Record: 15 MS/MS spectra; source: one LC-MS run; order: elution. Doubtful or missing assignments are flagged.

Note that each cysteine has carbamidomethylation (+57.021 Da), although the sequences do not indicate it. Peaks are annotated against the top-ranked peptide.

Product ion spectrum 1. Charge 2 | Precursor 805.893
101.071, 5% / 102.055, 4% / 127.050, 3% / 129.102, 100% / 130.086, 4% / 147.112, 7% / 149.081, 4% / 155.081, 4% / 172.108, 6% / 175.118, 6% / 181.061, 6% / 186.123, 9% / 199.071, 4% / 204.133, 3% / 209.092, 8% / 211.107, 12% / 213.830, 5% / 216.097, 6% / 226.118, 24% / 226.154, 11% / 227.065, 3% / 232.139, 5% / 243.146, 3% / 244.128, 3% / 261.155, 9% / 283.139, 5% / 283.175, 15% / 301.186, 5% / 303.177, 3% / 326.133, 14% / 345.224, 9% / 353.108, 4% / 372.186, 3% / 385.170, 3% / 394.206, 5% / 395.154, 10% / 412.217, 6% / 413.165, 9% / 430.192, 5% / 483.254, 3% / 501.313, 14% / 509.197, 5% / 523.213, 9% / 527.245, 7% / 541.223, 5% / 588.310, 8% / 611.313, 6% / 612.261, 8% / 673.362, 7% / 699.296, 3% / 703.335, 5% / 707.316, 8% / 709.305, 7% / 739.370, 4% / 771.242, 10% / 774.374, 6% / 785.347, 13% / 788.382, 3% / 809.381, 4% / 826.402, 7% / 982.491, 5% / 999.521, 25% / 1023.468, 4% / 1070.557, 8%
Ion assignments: {"147.112": "y1", "261.155": "y2", "588.310": "y5", "703.335": "y6", "774.374": "y7", "999.521": "y9", "1070.557": "y10", "211.107": "b2", "326.133": "b3", "413.165": "b4", "541.223": "b5", "612.261": "b6", "1023.468": "b10", "129.102": "y1-H2O", "130.086": "y1-NH3", "243.146": "y2-H2O", "244.128": "y2-NH3", "372.186": "y3-NH3", "982.491": "y9-NH3", "395.154": "b4-H2O", "523.213": "b5-H2O", "385.170": "a4", "412.217": "internal-PKAD", "483.254": "internal-PKADA", "611.313": "internal-PKADAQ", "101.071": "imm Q"}
Match: LN[Ammonia-loss]DSQAPKADAQQNK
Certainty: fair

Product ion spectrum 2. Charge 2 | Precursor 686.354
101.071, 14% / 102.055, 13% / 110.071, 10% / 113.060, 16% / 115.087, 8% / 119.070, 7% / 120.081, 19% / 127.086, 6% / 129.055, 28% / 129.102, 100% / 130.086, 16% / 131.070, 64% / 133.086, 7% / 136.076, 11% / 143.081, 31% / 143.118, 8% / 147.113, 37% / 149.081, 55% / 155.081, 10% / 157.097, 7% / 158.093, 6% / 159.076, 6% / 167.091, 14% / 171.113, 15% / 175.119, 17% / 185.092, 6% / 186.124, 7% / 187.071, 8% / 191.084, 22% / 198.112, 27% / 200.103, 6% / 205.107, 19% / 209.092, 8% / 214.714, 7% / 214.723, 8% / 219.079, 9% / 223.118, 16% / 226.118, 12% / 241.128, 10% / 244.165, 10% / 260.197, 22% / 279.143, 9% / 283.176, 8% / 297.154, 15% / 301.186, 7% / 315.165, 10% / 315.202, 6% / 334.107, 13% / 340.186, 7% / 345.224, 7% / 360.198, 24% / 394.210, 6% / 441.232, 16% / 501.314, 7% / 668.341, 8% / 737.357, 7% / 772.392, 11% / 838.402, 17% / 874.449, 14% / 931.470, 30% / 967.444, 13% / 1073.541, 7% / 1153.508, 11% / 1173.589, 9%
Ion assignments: {"147.113": "y1", "260.197": "y2", "874.449": "y8", "931.470": "y9", "1173.589": "y10", "441.232": "b3", "129.102": "y1-H2O", "130.086": "y1-NH3", "171.113": "a2", "102.055": "imm E"}
Match: TPK[Glutaryl]GPSSVEDIK
Certainty: tentative

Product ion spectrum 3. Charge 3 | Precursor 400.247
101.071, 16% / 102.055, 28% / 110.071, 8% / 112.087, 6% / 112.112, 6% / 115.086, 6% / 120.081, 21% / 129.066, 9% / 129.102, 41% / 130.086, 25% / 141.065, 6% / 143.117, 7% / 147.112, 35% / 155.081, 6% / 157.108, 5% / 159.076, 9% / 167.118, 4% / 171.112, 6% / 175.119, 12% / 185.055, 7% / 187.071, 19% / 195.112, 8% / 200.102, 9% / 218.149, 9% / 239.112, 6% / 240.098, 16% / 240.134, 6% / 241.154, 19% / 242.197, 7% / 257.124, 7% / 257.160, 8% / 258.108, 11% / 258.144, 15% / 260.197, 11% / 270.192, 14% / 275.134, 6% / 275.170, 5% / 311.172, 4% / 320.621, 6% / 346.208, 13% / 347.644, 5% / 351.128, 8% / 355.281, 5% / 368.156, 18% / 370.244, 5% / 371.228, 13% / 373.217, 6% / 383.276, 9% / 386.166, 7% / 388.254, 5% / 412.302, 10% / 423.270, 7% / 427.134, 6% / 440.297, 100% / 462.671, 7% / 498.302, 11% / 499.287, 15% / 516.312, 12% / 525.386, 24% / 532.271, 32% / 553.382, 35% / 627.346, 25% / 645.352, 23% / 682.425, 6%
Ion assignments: {"147.112": "y1", "260.197": "y2", "388.254": "y3", "516.312": "y4", "645.352": "y5", "270.192": "b2", "383.276": "b3", "440.297": "b4", "553.382": "b5", "682.425": "b6", "129.102": "y1-H2O", "130.086": "y1-NH3", "370.244": "y3-H2O", "371.228": "y3-NH3", "498.302": "y4-H2O", "499.287": "y4-NH3", "627.346": "y5-H2O", "423.270": "b4-NH3", "242.197": "a2", "355.281": "a3", "412.302": "a4", "525.386": "a5", "143.117": "internal-LG-CO", "171.112": "internal-LG", "240.098": "internal-EQ-H2O", "257.124": "internal-QQ", "258.108": "internal-EQ", "368.156": "internal-EQQ-H2O", "386.166": "internal-EQQ", "101.071": "imm Q", "102.055": "imm E", "112.087": "imm R-NH3"}
Match: RILGLEQQLK isolated at M+1
Certainty: firm

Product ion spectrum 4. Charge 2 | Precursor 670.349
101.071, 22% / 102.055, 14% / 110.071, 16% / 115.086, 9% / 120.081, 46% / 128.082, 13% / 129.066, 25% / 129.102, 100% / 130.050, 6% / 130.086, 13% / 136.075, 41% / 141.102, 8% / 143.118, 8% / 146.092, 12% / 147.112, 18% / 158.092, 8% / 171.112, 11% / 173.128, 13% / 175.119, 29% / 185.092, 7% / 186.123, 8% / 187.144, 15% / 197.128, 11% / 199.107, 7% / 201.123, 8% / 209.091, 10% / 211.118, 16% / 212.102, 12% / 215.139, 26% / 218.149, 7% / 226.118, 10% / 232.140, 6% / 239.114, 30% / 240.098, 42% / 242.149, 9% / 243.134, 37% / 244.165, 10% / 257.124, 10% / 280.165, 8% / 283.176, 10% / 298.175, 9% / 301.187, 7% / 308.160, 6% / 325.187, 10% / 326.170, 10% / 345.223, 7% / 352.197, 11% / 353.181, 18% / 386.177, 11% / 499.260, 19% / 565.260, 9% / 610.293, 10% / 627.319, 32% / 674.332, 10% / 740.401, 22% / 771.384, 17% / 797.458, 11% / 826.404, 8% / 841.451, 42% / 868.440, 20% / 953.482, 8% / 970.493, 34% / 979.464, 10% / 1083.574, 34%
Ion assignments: {"175.119": "y1", "232.140": "y2", "386.177": "y4", "627.319": "y6", "740.401": "y7", "970.493": "y9", "1083.574": "y10", "257.124": "b2", "841.451": "b7", "158.092": "y1-NH3", "610.293": "y6-NH3", "239.114": "b2-H2O", "240.098": "b2-NH3", "352.197": "b3-H2O", "353.181": "b3-NH3", "101.071": "a1", "102.055": "imm E"}
Match: QQLETLQLD[Dehydrated]GGR
Certainty: good

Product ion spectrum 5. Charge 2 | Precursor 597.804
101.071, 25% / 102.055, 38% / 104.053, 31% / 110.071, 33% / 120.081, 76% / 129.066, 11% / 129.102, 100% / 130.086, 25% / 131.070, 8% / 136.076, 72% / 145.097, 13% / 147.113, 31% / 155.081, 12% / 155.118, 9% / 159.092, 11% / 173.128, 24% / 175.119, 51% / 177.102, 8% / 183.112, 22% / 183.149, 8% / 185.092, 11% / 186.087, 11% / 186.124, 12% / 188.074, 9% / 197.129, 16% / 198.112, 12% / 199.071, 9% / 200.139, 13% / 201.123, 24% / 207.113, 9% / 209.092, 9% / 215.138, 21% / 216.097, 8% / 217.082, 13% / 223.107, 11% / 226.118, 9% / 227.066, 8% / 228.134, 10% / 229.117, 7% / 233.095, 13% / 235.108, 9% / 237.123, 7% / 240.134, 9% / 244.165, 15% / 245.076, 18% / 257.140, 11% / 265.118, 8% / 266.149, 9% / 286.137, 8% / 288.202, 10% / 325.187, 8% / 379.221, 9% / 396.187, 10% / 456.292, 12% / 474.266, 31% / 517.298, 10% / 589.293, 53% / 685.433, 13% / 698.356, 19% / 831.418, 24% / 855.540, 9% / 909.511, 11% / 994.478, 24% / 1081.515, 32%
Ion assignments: {"175.119": "y1", "474.266": "y4", "589.293": "y5", "831.418": "y6", "994.478": "y7", "1081.515": "y8", "201.123": "b2", "183.112": "b2-H2O", "173.128": "a2", "136.076": "imm Y"}
Match: ISYK[Glutaryl]DALDR
Certainty: good

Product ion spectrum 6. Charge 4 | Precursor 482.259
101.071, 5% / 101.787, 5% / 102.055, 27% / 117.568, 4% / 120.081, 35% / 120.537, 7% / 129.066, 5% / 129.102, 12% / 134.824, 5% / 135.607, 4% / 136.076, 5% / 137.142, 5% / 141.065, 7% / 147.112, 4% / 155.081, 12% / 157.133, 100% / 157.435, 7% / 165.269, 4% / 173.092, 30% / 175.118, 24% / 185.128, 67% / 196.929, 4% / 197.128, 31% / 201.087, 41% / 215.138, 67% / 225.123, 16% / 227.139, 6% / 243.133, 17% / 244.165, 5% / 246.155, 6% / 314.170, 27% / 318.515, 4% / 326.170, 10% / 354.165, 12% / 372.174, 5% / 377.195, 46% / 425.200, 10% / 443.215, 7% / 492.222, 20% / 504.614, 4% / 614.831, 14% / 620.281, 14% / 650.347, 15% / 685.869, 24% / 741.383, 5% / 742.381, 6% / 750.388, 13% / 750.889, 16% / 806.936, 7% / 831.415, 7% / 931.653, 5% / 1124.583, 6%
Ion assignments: {"175.118": "y1", "246.155": "y2", "377.195": "y3", "492.222": "y4", "620.281": "y5", "685.869": "y12²⁺", "750.388": "y13²⁺", "185.128": "b2", "314.170": "b3", "741.383": "y13-H2O²⁺", "157.133": "a2", "173.092": "internal-AE-CO", "201.087": "internal-AE", "215.138": "internal-EL-CO", "225.123": "internal-EL-H2O", "243.133": "internal-EL", "354.165": "internal-LEE[Dehydrated]", "372.174": "internal-ELE", "425.200": "internal-LEE[Dehydrated]A", "443.215": "internal-AELE", "101.071": "imm Q", "102.055": "imm E", "750.889": "y13²⁺+i"}
Match: LAELEE[Dehydrated]ALQKAKQDMAR
Certainty: fair
Other contenders: LAELE[Dehydrated]EALQKAKQDMAR (speculative)
The fragments leave the site open.

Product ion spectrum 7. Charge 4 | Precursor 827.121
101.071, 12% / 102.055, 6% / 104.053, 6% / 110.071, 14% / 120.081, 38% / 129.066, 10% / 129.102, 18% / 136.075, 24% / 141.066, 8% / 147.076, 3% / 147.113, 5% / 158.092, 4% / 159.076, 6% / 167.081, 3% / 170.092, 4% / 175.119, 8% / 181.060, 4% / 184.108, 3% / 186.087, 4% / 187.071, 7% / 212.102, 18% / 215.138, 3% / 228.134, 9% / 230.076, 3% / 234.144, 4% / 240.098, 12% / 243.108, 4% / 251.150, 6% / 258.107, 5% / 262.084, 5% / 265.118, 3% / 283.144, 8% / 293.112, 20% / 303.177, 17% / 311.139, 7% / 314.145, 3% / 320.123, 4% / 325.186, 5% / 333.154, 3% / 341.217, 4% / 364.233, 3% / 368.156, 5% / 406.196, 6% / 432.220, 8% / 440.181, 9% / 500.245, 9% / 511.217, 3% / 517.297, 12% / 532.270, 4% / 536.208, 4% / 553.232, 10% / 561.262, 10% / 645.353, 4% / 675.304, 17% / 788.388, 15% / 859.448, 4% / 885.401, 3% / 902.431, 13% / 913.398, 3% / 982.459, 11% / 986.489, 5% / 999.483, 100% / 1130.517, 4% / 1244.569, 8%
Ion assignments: {"175.119": "y1", "303.177": "y2", "432.220": "y3", "561.262": "y4", "675.304": "y5", "788.388": "y6", "902.431": "y7", "999.483": "y8", "500.245": "y8²⁺", "1130.517": "y9", "1244.569": "y10", "187.071": "b2", "158.092": "y1-NH3", "885.401": "y7-NH3", "982.459": "y8-NH3", "159.076": "a2", "184.108": "internal-PN-CO", "186.087": "internal-NA", "212.102": "internal-PN", "228.134": "internal-LN", "230.076": "internal-DN", "240.098": "internal-EQ-H2O", "243.108": "internal-QN", "258.107": "internal-EQ", "283.144": "internal-FY-CO", "311.139": "internal-FY", "314.145": "internal-QNA", "325.186": "internal-PNL", "333.154": "internal-NAF", "341.217": "internal-ILN", "101.071": "imm Q", "102.055": "imm E", "104.053": "imm M", "120.081": "imm F", "136.075": "imm Y"}
Match: ADNNFNKEQQNAFYEILNMPNLNEEQR + a sodium ion in place of a proton (+21.982 Da) (site open)
Certainty: tentative

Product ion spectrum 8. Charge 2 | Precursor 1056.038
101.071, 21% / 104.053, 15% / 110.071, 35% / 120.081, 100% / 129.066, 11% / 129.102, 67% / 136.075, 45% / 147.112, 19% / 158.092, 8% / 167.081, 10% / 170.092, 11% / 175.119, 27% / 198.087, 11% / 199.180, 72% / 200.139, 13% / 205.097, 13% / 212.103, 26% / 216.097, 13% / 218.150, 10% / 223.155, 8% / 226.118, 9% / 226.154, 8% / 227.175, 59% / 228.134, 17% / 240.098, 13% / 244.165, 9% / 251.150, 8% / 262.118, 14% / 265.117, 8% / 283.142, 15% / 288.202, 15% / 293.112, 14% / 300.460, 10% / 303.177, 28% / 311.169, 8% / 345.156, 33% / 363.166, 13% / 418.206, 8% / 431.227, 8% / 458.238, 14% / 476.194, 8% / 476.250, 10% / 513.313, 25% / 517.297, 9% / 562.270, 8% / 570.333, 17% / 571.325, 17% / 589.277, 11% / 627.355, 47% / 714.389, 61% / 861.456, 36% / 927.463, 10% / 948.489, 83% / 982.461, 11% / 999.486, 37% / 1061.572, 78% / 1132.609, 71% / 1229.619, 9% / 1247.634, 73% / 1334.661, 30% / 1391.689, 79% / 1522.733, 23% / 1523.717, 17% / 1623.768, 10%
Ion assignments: {"175.119": "y1", "288.202": "y2", "513.313": "y5", "570.333": "y6", "627.355": "y7", "714.389": "y8", "861.456": "y9", "948.489": "y10", "1061.572": "y11", "1132.609": "y12", "1247.634": "y13", "1334.661": "y14", "1391.689": "y15", "1522.733": "y16", "1623.768": "y17", "999.486": "y21²⁺", "227.175": "b2", "158.092": "y1-NH3", "1229.619": "y13-H2O", "571.325": "b6-H2O", "1523.717": "b16-H2O", "199.180": "a2", "101.071": "internal-GA-CO", "129.066": "internal-GA", "198.087": "internal-GGT-H2O", "205.097": "internal-FG", "212.103": "internal-GGP", "216.097": "internal-GGT", "226.118": "internal-PGA", "262.118": "internal-FGG", "363.166": "internal-FGGT", "104.053": "imm M", "120.081": "imm F"}
Match: LIFGGTMGSN[Deamidated]ALSFSGGPGALR
Certainty: firm

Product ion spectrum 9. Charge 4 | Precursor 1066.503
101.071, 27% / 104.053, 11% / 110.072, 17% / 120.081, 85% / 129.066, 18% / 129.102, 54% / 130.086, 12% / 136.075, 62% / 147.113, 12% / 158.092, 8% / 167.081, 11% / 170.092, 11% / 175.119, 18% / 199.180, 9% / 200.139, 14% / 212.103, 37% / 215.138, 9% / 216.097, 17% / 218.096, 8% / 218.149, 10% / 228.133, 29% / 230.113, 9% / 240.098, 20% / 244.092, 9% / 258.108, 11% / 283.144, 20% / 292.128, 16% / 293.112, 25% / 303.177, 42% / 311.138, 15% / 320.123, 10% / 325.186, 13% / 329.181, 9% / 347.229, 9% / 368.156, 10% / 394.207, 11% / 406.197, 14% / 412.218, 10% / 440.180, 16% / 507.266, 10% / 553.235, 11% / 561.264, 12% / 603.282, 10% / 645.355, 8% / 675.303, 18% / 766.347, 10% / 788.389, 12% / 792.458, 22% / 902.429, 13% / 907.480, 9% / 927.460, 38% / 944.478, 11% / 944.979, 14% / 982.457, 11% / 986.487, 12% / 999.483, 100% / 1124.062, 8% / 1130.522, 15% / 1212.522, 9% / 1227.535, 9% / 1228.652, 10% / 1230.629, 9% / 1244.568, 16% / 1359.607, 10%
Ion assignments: {"147.113": "y1", "218.149": "y2", "216.097": "b2", "129.102": "y1-H2O", "130.086": "y1-NH3", "200.139": "y2-H2O", "329.181": "y3-NH3", "101.071": "imm Q", "110.072": "imm H", "120.081": "imm F"}
Match: TNTNDIQNSSLRNHLGASESSVSVSDFQVNQGDSHTSQAK isolated at M+3
Certainty: tentative

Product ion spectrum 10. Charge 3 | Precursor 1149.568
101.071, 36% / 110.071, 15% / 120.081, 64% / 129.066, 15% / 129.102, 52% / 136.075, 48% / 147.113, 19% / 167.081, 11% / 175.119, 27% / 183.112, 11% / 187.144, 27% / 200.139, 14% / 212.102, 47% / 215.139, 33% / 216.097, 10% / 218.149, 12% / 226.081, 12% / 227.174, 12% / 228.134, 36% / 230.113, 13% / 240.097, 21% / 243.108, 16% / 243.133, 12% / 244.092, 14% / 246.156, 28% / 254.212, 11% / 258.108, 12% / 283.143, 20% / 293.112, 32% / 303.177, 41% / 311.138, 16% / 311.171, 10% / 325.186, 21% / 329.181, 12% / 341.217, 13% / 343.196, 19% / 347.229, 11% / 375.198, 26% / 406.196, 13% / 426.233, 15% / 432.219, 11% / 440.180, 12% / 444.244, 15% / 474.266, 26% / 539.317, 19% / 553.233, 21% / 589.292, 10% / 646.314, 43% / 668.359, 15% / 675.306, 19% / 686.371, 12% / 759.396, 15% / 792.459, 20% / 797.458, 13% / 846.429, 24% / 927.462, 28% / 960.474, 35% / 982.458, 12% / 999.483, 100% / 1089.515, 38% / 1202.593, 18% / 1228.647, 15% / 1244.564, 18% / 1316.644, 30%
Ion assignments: {"175.119": "y1", "246.156": "y2", "375.198": "y3", "474.266": "y4", "589.292": "y5", "646.314": "y6", "759.396": "y7", "846.429": "y8", "960.474": "y9", "1089.515": "y10", "1202.593": "y11", "1316.644": "y12", "325.186": "internal-TLQ-H2O", "341.217": "internal-INL", "343.196": "internal-TLQ", "444.244": "internal-TLQT", "101.071": "imm Q"}
Match: RTLQTLEIDLDSM[Oxidation]KN[Deamidated]QNINLENSLGDVEAR
Certainty: speculative
Other contenders: RTLQTLEIDLDSM[Oxidation]KNQN[Deamidated]INLENSLGDVEAR (speculative); RTLQTLEIDLDSM[Oxidation]KNQNINLENSLGDVEAR isolated at M+1 (speculative); RTLQTLEIDLDSM[Oxidation]KNQ[Deamidated]NINLENSLGDVEAR (speculative)
Either deamidation, or the instrument picked a heavier isotope.

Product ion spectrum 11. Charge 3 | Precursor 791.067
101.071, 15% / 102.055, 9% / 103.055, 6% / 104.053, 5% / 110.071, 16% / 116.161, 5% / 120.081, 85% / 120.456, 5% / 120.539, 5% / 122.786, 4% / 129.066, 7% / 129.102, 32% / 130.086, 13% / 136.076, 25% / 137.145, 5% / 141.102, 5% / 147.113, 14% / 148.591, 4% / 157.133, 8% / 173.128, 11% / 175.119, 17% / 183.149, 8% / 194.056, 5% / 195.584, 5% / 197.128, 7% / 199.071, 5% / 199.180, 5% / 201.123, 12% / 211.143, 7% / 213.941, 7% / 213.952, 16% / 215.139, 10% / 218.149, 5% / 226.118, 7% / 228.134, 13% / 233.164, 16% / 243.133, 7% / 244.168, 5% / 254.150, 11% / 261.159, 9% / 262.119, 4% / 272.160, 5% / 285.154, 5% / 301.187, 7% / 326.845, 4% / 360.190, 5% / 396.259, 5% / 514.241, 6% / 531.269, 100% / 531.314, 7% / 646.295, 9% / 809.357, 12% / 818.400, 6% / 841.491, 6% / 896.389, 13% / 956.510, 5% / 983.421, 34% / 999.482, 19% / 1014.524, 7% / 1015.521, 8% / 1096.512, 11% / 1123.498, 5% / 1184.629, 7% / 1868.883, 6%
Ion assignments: {"175.119": "y1", "531.269": "y4", "646.295": "y5", "809.357": "y6", "896.389": "y7", "983.421": "y8", "1096.512": "y9", "261.159": "b2", "818.400": "b8", "514.241": "y4-NH3", "1014.524": "b10-H2O", "1184.629": "b12-H2O", "233.164": "a2", "173.128": "internal-TV-CO", "197.128": "internal-LT-H2O", "201.123": "internal-TV", "215.139": "internal-LT", "226.118": "internal-PQ", "254.150": "internal-GLT-H2O", "272.160": "internal-GLT", "101.071": "imm Q", "104.053": "imm M", "120.081": "imm F", "136.076": "imm Y", "1015.521": "b10-H2O+i"}
Match: FLDSNALGLTVAALSSYDPQMR isolated at M+2
Certainty: good

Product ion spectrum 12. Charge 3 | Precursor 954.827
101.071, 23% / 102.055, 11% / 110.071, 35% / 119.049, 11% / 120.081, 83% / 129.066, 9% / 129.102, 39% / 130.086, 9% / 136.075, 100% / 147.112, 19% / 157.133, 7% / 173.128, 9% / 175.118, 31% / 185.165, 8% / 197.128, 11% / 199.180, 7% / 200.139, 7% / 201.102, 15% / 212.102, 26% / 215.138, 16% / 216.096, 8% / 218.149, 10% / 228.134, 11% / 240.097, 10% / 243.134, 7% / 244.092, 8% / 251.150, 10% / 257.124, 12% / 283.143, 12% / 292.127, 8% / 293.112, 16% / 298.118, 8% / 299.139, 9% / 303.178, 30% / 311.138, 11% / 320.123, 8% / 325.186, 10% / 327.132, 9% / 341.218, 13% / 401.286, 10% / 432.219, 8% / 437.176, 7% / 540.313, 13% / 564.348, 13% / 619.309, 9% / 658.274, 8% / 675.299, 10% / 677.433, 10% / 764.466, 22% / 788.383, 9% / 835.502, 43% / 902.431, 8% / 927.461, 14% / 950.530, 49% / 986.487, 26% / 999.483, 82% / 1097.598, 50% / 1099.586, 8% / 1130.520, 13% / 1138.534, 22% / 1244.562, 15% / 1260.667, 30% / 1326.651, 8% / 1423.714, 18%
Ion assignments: {"175.118": "y1", "401.286": "y3", "564.348": "y4", "677.433": "y5", "764.466": "y6", "835.502": "y7", "950.530": "y8", "1097.598": "y9", "1260.667": "y10", "1423.714": "y11", "341.218": "b3", "540.313": "b5", "1326.651": "b14", "185.165": "a2", "129.066": "internal-AG", "200.139": "internal-VQ-CO", "216.096": "internal-SQ", "228.134": "internal-VQ", "257.124": "internal-QQ", "283.143": "internal-YF-CO", "299.139": "internal-YY-CO", "311.138": "internal-YF", "327.132": "internal-YY", "101.071": "imm Q", "120.081": "imm F", "136.075": "imm Y"}
Match: LVQQAGSQADASVALYYFN[Deamidated]ASLYLLR
Certainty: firm

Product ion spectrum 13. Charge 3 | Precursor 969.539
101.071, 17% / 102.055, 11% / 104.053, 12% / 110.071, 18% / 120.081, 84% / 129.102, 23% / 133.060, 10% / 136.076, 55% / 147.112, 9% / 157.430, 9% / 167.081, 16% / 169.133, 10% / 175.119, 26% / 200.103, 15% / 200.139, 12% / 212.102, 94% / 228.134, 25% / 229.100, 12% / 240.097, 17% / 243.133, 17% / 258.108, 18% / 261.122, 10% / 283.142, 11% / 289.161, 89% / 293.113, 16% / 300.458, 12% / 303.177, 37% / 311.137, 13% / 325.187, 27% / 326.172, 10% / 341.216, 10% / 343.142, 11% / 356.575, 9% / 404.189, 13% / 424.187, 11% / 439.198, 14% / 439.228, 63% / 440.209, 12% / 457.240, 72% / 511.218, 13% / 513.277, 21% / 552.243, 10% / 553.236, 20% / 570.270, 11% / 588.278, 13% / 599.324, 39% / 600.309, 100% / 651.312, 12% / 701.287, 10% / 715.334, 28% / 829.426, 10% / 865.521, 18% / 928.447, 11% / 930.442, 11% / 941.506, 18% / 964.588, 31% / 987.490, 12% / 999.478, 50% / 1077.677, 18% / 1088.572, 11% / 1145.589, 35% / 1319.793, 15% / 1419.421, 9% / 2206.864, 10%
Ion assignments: {"175.119": "y1", "289.161": "y2", "404.189": "y3", "600.309": "y5", "715.334": "y6", "941.506": "y8", "1088.572": "y9", "1145.589": "y10", "865.521": "b9", "964.588": "b10", "1077.677": "b11", "1319.793": "b13", "129.102": "a2", "326.172": "internal-IDP", "101.071": "imm Q", "102.055": "imm E", "120.081": "imm F"}
Match: GVLRPGTALVLLEAQAATGFIIDPVN[Deamidated]NR
Certainty: good

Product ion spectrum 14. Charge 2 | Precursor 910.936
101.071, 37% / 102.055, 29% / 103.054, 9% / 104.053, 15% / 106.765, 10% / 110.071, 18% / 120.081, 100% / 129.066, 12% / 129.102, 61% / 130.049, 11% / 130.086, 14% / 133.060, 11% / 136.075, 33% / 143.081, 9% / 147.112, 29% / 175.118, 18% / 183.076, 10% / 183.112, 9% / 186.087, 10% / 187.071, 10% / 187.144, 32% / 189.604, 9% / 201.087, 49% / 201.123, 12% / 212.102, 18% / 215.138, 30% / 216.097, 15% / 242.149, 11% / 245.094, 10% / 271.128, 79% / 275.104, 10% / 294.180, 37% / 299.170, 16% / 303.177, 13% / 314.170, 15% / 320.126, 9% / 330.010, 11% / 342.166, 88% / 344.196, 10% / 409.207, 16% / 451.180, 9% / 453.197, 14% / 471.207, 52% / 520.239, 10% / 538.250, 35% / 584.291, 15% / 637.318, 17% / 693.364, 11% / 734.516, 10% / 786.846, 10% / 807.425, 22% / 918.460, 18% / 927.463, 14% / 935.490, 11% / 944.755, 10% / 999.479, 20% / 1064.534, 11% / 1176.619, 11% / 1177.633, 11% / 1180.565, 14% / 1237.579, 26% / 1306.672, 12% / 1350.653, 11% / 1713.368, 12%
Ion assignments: {"147.112": "y1", "294.180": "y2", "409.207": "y3", "538.250": "y4", "637.318": "y5", "807.425": "y7", "1180.565": "y10", "1237.579": "y11", "271.128": "b2", "342.166": "b3", "471.207": "b4", "584.291": "b5", "129.102": "y1-H2O", "130.086": "y1-NH3", "520.239": "y4-H2O", "918.460": "y8-NH3", "453.197": "b4-H2O", "314.170": "a3", "183.076": "internal-EA-H2O", "186.087": "internal-QG", "201.087": "internal-EA", "299.170": "internal-QGL", "101.071": "imm Q", "102.055": "imm E", "104.053": "imm M", "120.081": "imm F"}
Match: [Formyl]-LEAELGNMQGLVEDFK
Certainty: good

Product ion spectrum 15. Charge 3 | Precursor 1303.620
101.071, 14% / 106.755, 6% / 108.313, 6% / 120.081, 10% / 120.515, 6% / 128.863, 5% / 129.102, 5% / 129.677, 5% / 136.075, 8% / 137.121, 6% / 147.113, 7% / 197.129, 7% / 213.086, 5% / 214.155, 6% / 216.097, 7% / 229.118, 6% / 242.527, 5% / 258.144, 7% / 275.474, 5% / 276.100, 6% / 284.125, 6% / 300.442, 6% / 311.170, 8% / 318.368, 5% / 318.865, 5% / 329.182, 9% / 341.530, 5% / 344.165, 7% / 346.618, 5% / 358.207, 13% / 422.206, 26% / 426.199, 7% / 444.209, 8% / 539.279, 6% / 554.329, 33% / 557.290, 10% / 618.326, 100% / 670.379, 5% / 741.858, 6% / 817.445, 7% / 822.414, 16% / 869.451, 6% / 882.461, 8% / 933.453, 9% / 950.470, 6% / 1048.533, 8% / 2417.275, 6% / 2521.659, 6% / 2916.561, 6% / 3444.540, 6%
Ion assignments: {"147.113": "y1", "422.206": "y3", "618.326": "y5", "822.414": "y7", "950.470": "y8", "329.182": "b3", "557.290": "b5", "670.379": "b6", "817.445": "b7", "129.102": "y1-H2O", "258.144": "y2-NH3", "358.207": "y3-CH4SO", "554.329": "y5-CH4SO", "933.453": "y8-NH3", "311.170": "b3-H2O", "539.279": "b5-H2O", "197.129": "internal-PV", "216.097": "internal-SQ", "229.118": "internal-ID", "276.100": "internal-M[Oxidation]Q", "284.125": "internal-PEG", "344.165": "internal-PVM[Oxidation]", "444.209": "internal-SQID", "101.071": "imm Q", "120.081": "imm F", "136.075": "imm Y"}
Match: ISQIDLFTEPEGLGLLNSYFDDTEEMQGFPVM[Oxidation]QK isolated at M+1
Certainty: fair
Other contenders: ISQIDLFTEPEGLGLLN[Deamidated]SYFDDTEEMQGFPVM[Oxidation]QK (speculative)
Either deamidation, or the instrument picked a heavier isotope.

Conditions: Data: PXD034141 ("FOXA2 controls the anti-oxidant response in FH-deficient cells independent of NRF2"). The biological material was derived from Mus musculus. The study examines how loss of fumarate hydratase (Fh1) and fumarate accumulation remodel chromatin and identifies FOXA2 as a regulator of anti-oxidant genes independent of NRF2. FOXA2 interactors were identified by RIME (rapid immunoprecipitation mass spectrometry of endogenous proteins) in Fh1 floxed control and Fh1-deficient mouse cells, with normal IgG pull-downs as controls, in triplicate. Sample details: strain: Fh1-/- clone 1 cell line; material: cells; genotype: Fh1 knockout; time: 48 hours culture; extract: RIME immunoprecipitation, on-bead tryptic digest. The digest was prepared with trypsin. Acquired on Q Exactive HF with HCD.